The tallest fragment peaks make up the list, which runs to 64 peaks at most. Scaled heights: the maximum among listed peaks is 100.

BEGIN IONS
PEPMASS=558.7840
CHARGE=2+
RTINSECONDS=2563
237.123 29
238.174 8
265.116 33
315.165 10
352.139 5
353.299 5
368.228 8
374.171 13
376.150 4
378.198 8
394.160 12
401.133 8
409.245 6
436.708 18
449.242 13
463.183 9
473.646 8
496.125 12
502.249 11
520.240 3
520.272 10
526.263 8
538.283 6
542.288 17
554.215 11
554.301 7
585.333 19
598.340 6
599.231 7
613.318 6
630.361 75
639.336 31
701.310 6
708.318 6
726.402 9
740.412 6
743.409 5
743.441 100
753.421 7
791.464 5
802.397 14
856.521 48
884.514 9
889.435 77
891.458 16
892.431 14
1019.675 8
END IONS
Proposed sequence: NLSYTEYVK, firm, 99%
Formula: C51H77N11O17; Calculated monoisotopic mass: 1115.5499 Da; Precursor error: +3.2 ppm; Intensity explained: 26%; Bond coverage: 5 of 8; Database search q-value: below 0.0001
Assigned peaks:
y7: 889.435
y5: 639.336
y7-17^2+: 436.708
y6: 802.397
internal YTE: 394.160
y4-18: 520.272
b3: 315.165
y3: 409.245
b6: 708.318
y4: 538.283
internal YTE-18: 376.150

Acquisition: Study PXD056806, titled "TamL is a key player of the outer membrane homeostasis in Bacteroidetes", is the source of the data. The sample was obtained from Flavobacterium johnsoniae. Sample details: medium: CYE medium. Enzyme used for proteolysis: trypsin. Spectrometer: timsTOF Pro.